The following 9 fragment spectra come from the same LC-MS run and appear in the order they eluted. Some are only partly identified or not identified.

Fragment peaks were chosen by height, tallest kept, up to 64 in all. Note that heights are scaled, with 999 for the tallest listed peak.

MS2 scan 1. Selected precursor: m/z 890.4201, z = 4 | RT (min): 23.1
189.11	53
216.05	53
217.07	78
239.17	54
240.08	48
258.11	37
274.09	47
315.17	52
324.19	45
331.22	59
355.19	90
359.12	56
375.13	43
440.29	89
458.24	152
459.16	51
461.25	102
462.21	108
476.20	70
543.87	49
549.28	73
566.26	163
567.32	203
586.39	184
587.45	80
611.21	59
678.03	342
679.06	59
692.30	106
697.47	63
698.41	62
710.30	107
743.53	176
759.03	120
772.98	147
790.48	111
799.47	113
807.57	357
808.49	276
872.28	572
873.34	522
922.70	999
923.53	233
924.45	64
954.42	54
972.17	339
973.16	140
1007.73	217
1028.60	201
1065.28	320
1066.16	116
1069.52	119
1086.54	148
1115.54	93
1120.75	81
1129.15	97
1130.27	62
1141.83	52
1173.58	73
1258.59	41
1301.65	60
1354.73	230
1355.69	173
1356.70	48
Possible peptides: {"SEGTTPEKNAASQQDAVTEGAMPAATGKDQPPSTGK selected as M+1": "leaning"}
Neutral mass: 3557.651 Da (M+1 peak)
Explained peaks: a2 (189.11) | b2 (217.07) | b3 (274.09) | b4 (375.13) | b5-H2O (458.24) | b5-H2O M+1 (459.16) | b5 (476.20) | b11^2+ (543.87) | y6 (586.39) | y14^2+ (678.03) | y7-NH3 (697.47) | y15^2+ (743.53) | b15^2+ (772.98) | y17^2+ (807.57) | y18^2+ or y27^3+ (872.28) | y19^2+ (922.70) | y20^2+ (972.17) | y21^2+ (1007.73) | y22^2+ (1065.28) | b11-NH3 (1069.52) | b11 (1086.54) | y11 (1115.54) | y23^2+ (1129.15) | b12 (1173.58) | b13 (1301.65) | y14 (1354.73) | y14 M+1 (1355.69)

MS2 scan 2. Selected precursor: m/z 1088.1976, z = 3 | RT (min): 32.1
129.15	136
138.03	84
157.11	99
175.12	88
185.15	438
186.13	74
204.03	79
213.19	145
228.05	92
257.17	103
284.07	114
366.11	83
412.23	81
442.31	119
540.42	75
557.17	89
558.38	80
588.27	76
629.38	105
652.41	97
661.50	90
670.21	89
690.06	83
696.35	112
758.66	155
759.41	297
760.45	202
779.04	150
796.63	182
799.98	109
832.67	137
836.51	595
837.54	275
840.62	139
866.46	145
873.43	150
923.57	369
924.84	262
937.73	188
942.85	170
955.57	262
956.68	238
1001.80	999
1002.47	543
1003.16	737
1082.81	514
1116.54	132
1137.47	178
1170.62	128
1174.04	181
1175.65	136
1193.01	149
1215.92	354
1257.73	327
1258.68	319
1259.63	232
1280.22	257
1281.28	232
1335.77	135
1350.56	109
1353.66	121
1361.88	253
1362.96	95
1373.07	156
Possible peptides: {"ALVQQYEGQQKSPSESSCSSLTSPSPIHSAK selected as M+1": "fairly confident"}
PTMs: none
Chemical formula: C137H221N39O51S
Theoretical neutral mass: 3260.5619 Da
Share of listed intensity explained: 26%
Protein match: Dixin (Dixdc1, Q80Y83)
Neutral mass: 3261.571 Da (M+1 peak)
Explained peaks: y1-H2O (129.15) | a2 (157.11) | b2 (185.15) | b3 (284.07) | b4 (412.23) | y4 (442.31) | b5 (540.42) | y6 (652.41) | y8 (836.51) | y9 (923.57) | b17^2+ (924.84) | y11 (1137.47) | y24^2+ (1215.92) | y25^2+ (1280.22) | y26^2+ (1361.88)

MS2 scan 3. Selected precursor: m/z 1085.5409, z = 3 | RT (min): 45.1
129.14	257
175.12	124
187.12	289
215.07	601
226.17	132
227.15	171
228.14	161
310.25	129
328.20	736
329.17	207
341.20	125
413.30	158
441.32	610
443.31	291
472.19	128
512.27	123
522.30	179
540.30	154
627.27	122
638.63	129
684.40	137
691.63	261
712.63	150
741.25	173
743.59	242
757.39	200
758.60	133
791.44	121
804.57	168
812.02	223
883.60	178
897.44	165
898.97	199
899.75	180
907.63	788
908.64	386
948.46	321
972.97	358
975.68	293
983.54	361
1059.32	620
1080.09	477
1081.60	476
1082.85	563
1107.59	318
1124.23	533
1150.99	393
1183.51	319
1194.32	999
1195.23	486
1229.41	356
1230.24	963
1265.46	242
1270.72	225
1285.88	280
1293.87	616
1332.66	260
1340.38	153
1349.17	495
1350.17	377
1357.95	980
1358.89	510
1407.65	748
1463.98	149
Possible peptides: {"TLLLVQQASSQSMTYSEKDEKENSLPNGR selected as M+1": "leaning", "TLLLVQQASSQ[Deamidated]SMTYSEKDEKENSLPNGR": "doubtful", "TLLLVQQASSQSMTYSEKDEKEN[Deamidated]SLPNGR": "doubtful"}
Either deamidation, or the instrument picked a heavier isotope.
Protein match: RAS protein activator like 2 (Rasal2, E9PW37)
Neutral mass: 3253.601 Da (M+1 peak)
Explained peaks for the first candidate: y1 (175.12) | a2 (187.12) | b2 (215.07) | b3-H2O (310.25) | b3 (328.20) | a4 (413.30) | b4 (441.32) | y4 (443.31) | b5-H2O (522.30) | b5 (540.30) | y7 (757.39) | y15^2+ (883.60) | y20^2+ (1150.99) | y21^2+ (1194.32) | y22^2+ (1229.41) | y23^2+ (1293.87) | y24^2+ (1357.95) | y25^2+ (1407.65) | y26^2+ (1463.98)

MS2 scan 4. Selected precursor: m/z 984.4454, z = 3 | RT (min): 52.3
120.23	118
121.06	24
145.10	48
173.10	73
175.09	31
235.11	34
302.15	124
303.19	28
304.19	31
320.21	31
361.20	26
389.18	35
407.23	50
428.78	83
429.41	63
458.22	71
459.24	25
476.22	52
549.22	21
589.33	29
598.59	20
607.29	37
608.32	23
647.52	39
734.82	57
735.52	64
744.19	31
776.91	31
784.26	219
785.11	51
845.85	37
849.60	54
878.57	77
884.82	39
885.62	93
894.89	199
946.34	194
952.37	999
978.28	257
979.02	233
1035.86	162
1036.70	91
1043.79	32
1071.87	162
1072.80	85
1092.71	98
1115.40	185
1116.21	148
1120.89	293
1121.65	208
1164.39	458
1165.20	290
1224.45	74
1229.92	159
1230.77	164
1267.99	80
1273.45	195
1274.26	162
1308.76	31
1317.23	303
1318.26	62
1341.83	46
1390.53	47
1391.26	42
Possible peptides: {"ATFSSMSGLDSVSDSGEGRGS[Phospho]PLREVSR": "leaning", "ATFSSMSGLDSVSDS[Phospho]GEGRGSPLREVSR": "doubtful"}
Positional isomers that this scan does not fully resolve.
Protein match: LIM domain only 7 (Lmo7, A0AAQ4VMW3)
Neutral mass: 2950.314 Da
Explained peaks for the first candidate: imm(F) (120.23) | a2 (145.10) | b2 (173.10) | y1 (175.09) | b3-H2O (302.15) | b3 (320.21) | y3 (361.20) | b4-H2O (389.18) | b4 (407.23) | y7^2+ (428.78) | b5-H2O (476.22) | y11-H3PO4^2+ (598.59) | b6-H2O (607.29) | y11^2+ (647.52) | y14-H3PO4^2+ (734.82) | y14^2+ (784.26) | y16^2+ (884.82) | y18^2+ (978.28) | y19^2+ (1035.86) | y21-H3PO4^2+ (1071.87) | y22-H3PO4^2+ (1115.40) | y21^2+ (1120.89) | y22^2+ (1164.39) | y23^2+ (1229.92) | y24^2+ (1273.45)

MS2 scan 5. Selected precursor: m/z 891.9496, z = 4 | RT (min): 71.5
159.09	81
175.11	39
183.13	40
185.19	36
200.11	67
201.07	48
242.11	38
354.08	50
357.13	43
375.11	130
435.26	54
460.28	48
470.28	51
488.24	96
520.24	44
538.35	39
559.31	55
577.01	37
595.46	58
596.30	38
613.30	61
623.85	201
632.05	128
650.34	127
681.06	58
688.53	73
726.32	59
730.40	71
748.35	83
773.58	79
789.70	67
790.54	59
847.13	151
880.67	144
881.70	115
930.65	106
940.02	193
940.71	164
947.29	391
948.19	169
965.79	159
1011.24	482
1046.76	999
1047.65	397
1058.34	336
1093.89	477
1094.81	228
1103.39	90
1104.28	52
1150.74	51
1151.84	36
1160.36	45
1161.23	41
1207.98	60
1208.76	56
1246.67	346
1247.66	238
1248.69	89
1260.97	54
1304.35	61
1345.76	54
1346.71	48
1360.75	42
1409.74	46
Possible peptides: {"SVS[Phospho]PSPLPLSSNNIAQISNGQQLMSQPQLHRR": "tentative", "S[Phospho]VSPSPLPLSSNNIAQISNGQQLMSQPQLHRR": "doubtful", "SVSPS[Phospho]PLPLSSNNIAQISNGQQLMSQPQLHRR": "doubtful"}
Positional isomers that this scan does not fully resolve.
Protein match: Kinesin-like protein KIF23 (Kif23, E9Q5G3)
Neutral mass: 3563.769 Da
Explained peaks for the first candidate: a2 (159.09) | y1 (175.11) | b3 (354.08) | b5-H2O (520.24) | b5 (538.35) | y9^2+ (577.01) | b12^2+ (623.85) | y16^3+ or b13-H3PO4^2+ (632.05) | b7-H3PO4 (650.34) | b7 (748.35) | y14^2+ (847.13) | y25^3+ (940.02) | y16^2+ (947.29) | y17^2+ (1011.24) | y18^2+ (1046.76) | y19^2+ (1103.39) | b22^2+ (1150.74) | b12 (1246.67) | b12 M+1 (1247.66) | y22^2+ (1260.97) | y23^2+ (1304.35)

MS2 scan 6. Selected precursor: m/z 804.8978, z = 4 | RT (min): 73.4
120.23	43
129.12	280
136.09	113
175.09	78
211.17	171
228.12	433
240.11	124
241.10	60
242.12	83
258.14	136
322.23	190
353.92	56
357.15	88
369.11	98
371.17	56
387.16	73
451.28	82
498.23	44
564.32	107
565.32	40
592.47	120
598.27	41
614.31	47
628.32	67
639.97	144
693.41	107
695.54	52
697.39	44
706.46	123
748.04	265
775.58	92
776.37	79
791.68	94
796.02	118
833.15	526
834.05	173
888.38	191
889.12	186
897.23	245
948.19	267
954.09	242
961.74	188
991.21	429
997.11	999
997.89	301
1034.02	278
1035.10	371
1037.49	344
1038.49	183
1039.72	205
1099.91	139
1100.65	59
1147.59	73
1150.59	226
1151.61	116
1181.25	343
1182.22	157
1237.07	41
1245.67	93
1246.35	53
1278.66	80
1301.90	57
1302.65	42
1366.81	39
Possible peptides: {"VQEQELKYEFEQGLSEKLSEQELEFR selected as M+1": "leaning", "VQEQELKYEFEQ[Deamidated]GLSEKLSEQELEFR": "doubtful"}
Either deamidation, or the instrument picked a heavier isotope.
Protein match: MICOS complex subunit Mic60 (Immt, Q8CAQ8)
Neutral mass: 3215.562 Da (M+1 peak)
Explained peaks for the first candidate: imm(F) (120.23) | imm(Y) (136.09) | y1 (175.09) | b2-NH3 (211.17) | b2 (228.12) | y2 (322.23) | b3 (357.15) | y3 (451.28) | y4 (564.32) | y4 M+1 (565.32) | b5 (614.31) | y10^2+ (639.97) | y5 (693.41) | y12^2+ (748.04) | y14^2+ (833.15) | y15^2+ (897.23) | y23^3+ (954.09) | y16^2+ (961.74) | y24^3+ (997.11) | y17^2+ (1035.10) | y8 (1037.49) | y8 M+1 (1038.49) | y25^3+ (1039.72) | y18^2+ (1099.91) | b9 (1147.59) | y9 (1150.59) | y9 M+1 (1151.61) | y19^2+ (1181.25) | y10 (1278.66) | y21^2+ (1301.90)

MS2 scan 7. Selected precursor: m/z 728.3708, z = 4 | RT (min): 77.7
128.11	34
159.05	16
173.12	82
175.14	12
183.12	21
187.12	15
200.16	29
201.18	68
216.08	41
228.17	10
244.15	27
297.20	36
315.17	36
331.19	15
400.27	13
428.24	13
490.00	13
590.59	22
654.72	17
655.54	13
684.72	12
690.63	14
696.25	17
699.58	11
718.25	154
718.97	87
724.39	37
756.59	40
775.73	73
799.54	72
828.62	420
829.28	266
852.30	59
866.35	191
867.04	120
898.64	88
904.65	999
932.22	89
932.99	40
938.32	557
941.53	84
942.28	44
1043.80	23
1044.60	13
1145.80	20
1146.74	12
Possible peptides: not identified
Neutral mass: 2909.454 Da

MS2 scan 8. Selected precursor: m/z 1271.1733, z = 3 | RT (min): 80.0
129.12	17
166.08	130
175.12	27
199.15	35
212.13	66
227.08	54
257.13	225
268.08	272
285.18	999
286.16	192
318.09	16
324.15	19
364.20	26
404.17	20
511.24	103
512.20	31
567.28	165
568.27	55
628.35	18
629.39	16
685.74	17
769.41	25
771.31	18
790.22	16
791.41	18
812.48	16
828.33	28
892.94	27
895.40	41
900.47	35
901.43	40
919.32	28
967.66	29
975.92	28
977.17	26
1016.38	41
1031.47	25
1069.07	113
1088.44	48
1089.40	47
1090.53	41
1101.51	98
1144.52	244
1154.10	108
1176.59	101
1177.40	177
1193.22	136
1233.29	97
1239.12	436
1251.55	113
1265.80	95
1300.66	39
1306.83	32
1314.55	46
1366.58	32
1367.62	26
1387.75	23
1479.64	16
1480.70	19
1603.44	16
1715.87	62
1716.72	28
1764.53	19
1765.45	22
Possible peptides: no peptide assigned
Neutral mass: 3810.498 Da

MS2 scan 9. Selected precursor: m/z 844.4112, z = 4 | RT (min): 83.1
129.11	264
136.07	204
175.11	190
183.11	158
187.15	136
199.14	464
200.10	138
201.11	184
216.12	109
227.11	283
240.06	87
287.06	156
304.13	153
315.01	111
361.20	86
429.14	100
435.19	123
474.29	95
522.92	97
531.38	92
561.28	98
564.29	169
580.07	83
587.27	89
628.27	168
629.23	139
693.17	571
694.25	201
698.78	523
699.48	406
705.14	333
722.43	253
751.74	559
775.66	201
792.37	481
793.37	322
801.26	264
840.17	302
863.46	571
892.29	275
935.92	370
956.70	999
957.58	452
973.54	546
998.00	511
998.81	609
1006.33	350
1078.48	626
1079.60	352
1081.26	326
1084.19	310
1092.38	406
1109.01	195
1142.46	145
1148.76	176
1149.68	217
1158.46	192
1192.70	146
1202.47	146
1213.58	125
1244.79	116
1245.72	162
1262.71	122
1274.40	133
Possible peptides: {"QIKDGGLPEESAHVSSFEVTALSQAVEEMER selected as M+1": "fairly confident"}
PTMs: none
Chemical formula: C143H229N39O53S
Theoretical neutral mass: 3372.6144 Da
Share of listed intensity explained: 35%
Protein match: Serine/threonine-protein kinase RIO2 (Riok2, Q9CQS5)
Neutral mass: 3373.616 Da (M+1 peak)
Explained peaks: y1 (175.11) | y2-NH3 (287.06) | y2 (304.13) | y3 (435.19) | y4 (564.29) | y5 (693.17) | y5 M+1 (694.25) | y6 (792.37) | y7 (863.46) | b17^2+ (892.29) | b18^2+ (956.70) | b19^2+ or y18^2+ (1006.33) | y9 (1078.48) | y9 M+1 (1079.60) | b21^2+ (1092.38) | b22^2+ (1148.76) | y11 (1262.71)

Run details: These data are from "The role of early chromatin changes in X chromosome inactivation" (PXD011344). organism=Mus musculus. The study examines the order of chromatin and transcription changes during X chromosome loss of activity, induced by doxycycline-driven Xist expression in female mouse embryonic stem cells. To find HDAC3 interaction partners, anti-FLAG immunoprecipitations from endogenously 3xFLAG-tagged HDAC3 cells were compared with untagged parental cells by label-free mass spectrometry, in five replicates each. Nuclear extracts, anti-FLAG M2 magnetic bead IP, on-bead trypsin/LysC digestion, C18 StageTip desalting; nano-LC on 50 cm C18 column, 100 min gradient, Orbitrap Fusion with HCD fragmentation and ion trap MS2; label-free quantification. Digestion protease: trypsin. The mass spectrometer used was Orbitrap Fusion, with HCD as the fragmentation method. Expect fragment mass errors of up to 0.5 m/z.